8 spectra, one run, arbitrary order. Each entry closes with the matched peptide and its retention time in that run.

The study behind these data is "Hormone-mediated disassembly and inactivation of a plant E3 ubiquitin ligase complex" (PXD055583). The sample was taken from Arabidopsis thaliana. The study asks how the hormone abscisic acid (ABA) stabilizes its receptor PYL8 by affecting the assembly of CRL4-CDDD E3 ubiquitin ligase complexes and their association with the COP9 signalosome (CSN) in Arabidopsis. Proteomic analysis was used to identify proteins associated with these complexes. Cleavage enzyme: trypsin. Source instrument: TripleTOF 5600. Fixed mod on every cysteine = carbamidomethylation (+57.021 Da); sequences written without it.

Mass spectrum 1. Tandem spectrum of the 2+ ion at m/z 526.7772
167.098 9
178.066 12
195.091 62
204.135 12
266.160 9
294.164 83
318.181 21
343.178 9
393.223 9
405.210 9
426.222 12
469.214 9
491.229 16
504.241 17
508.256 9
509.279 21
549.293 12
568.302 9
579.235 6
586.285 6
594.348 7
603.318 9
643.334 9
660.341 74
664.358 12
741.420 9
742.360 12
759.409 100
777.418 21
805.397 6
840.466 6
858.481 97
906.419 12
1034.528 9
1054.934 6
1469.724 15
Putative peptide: GHVVGVDANGK - near certain, 99%
Peak identities:
- y2 +GK, 204.135
- y3 +N, 318.181
- y5 +DA, 504.241
- y6 +V, 603.318
- y7 +G, 660.341
- y8 +V, 759.409
- y9 +V, 858.481
- b2 +GH, 195.091
- b3 +V, 294.164
- b4 +V, 393.223
- b7 +GVD, 664.358
- y6-17, 586.285
- y9-18, 840.466
- a3, 266.160
RT: 18.2 min

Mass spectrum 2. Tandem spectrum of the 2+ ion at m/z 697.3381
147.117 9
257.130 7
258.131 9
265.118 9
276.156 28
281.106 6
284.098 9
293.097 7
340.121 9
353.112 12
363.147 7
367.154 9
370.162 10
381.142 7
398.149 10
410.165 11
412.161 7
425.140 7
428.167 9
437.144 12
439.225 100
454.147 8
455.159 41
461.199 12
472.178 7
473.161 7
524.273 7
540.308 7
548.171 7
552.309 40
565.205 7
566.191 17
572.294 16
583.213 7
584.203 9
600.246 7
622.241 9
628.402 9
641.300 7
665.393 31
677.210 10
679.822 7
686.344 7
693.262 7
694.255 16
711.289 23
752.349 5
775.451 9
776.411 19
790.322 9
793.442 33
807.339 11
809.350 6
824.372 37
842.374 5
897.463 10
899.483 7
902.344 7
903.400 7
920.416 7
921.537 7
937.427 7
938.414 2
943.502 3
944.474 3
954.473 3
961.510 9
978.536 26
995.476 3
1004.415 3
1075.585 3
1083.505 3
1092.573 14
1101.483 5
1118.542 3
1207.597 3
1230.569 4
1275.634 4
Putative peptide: EGDNGQQLIYEK - near certain, 99%
Peak identities:
- y2 +EK, 276.156
- y3 +Y, 439.225
- y4 +I, 552.309
- y5 +L, 665.393
- y6 +Q, 793.442
- y8 +GQ, 978.536
- y9 +N, 1092.573
- y10 +D, 1207.597
- b5, 473.161
- b8 +QQL, 842.374
- y6-18, 775.451
- y6-17, 776.411
- y8-17, 961.510
- b5-18, 455.159
- b6-18, 583.213
- b6-17, 584.203
- b8-18, 824.372
- b9-18, 937.427
- b9-17, 938.414
- b10-17, 1101.483
RT: 40.4 min

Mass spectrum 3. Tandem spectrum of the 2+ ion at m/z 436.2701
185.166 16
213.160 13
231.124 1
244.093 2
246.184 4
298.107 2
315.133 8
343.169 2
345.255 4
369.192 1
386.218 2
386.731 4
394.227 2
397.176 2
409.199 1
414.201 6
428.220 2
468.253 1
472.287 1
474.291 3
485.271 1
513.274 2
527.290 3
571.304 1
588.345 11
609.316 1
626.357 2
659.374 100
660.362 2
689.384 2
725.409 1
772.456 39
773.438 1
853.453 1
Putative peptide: VLANEVVK - near certain, 99%
Peak identities:
- y2 +VK, 246.184
- y3 +V, 345.255
- y4 +E, 474.291
- y5 +N, 588.345
- y6 +A, 659.374
- y7 +L, 772.456
- y7^2+, 386.731
- b2 +VL, 213.160
- b5 +ANE, 527.290
- b6 +V, 626.357
- b7 +V, 725.409
- y5-17, 571.304
- b6-17, 609.316
- a2, 185.166
- int. NE, 244.093
- int. ANE, 315.133
- int. ANEV, 414.201
RT: 36.8 min

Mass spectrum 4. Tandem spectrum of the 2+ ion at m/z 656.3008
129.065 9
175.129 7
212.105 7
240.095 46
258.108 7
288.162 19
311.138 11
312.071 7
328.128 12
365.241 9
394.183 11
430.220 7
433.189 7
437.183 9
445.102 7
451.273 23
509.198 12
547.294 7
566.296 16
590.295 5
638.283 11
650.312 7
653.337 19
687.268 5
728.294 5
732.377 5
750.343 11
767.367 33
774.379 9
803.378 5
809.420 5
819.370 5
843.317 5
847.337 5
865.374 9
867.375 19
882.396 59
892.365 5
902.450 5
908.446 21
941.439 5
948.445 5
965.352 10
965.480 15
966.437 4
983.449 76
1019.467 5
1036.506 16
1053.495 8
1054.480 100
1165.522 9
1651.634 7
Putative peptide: EQATDNSDYLR - near certain, 99%
Peak identities:
- y3 +YLR, 451.273
- y4 +D, 566.296
- y5 +S, 653.337
- y6 +N, 767.367
- y7 +D, 882.396
- y8 +T, 983.449
- y9 +A, 1054.480
- b2 +EQ, 258.108
- y6-17, 750.343
- y7-17, 865.374
- y7-17^2+, 433.189
- y10-17, 1165.522
- b2-18, 240.095
- b3-18, 311.138
- b7-18, 728.294
- b8-18, 843.317
RT: 31.4 min

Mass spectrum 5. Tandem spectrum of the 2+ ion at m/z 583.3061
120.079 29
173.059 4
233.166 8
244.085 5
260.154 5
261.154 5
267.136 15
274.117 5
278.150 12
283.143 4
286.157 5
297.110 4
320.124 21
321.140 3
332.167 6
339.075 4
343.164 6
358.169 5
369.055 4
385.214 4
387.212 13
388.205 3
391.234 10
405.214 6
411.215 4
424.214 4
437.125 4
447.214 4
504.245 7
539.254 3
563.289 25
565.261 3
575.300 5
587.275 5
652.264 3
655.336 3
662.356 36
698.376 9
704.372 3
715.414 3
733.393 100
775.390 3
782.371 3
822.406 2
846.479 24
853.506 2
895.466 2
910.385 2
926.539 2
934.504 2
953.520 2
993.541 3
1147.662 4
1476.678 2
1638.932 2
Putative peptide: GDFIAVGDLMK - near certain, 99%
Peak identities:
- y2 +MK, 278.150
- y3 +L, 391.234
- y5 +GD, 563.289
- y6 +V, 662.356
- y7 +A, 733.393
- y8 +I, 846.479
- y9 +F, 993.541
- b3 +GDF, 320.124
- b5 +IA, 504.245
- int. AVGD, 343.164
- F immonium, 120.079
RT: 85.6 min

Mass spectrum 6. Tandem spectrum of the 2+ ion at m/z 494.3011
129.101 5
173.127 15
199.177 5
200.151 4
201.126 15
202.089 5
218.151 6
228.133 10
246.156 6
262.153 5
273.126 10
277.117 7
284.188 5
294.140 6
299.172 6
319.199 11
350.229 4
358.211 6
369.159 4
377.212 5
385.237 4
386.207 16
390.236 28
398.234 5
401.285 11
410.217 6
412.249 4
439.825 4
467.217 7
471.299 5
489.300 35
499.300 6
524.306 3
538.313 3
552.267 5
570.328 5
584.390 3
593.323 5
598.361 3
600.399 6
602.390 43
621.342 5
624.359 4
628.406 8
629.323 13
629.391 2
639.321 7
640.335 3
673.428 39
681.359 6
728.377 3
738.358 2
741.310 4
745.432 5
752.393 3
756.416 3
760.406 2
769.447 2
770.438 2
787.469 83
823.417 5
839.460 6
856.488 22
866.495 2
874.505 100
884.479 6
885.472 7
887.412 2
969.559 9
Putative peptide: ISNALVATAK - near certain, 99%
Peak identities:
- y2 +AK, 218.151
- y3 +T, 319.199
- y4 +A, 390.236
- y5 +V, 489.300
- y6 +L, 602.390
- y7 +A, 673.428
- y8 +N, 787.469
- y9 +S, 874.505
- b2 +IS, 201.126
- b4 +NA, 386.207
- b6 +LV, 598.361
- b8 +AT, 770.438
- y1-18, 129.101
- y5-18, 471.299
- y8-18^2+, 385.237
- y9-18, 856.488
- a2, 173.127
- a4, 358.211
- int. NAL, 299.172
RT: 40.4 min

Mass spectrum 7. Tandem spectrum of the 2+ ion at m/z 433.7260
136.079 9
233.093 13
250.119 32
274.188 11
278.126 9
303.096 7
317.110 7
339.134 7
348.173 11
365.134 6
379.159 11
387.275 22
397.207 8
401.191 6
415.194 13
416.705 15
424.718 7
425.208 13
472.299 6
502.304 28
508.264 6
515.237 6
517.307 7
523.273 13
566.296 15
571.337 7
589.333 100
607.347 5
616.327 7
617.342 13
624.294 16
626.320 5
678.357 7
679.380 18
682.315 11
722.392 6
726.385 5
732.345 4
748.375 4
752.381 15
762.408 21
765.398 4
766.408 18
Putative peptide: NYSDLVR - near certain, 98%
Peak identities:
- y2 +VR, 274.188
- y3 +L, 387.275
- y4 +D, 502.304
- y5 +S, 589.333
- y6 +Y, 752.381
- a2, 250.119
- prec-18^2+, 424.718
- prec-17^2+, 425.208
RT: 38.7 min

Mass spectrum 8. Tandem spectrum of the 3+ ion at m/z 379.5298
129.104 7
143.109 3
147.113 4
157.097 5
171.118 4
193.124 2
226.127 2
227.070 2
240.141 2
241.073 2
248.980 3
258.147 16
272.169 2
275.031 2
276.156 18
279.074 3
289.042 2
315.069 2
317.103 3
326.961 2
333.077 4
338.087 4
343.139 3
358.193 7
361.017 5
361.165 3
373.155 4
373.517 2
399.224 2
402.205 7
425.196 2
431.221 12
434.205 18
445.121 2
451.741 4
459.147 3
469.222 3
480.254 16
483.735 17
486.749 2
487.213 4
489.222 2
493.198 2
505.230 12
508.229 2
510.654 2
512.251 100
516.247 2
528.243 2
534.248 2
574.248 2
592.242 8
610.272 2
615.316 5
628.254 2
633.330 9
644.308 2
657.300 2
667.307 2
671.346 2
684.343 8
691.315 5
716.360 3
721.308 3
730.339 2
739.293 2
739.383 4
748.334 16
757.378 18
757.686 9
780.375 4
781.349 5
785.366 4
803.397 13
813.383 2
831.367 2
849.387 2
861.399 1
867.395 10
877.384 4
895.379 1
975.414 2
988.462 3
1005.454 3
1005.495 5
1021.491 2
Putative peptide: LGVSM(ox)KNDEK - near certain, 99%
Peak identities:
- y1 +K, 147.113
- y2 +E, 276.156
- y4 +ND, 505.230
- y5 +K, 633.330
- y6 +M(ox), 780.375
- y7 +S, 867.395
- y7^2+, 434.205
- y8^2+ +V, 483.735
- y9^2+ +G, 512.251
- b8, 861.399
- b8^2+, 431.221
- y1-18, 129.104
- y2-18, 258.147
- y4-18, 487.213
- y6-64, 716.360
- y7-64, 803.397
- y7-18, 849.387
- y7-64^2+, 402.205
- y7-18^2+, 425.196
- y9-18, 1005.454
- b6-17, 615.316
- prec-64^3+, 358.193
- prec-18^3+, 373.517
- int. GV, 157.097
RT: 14.9 min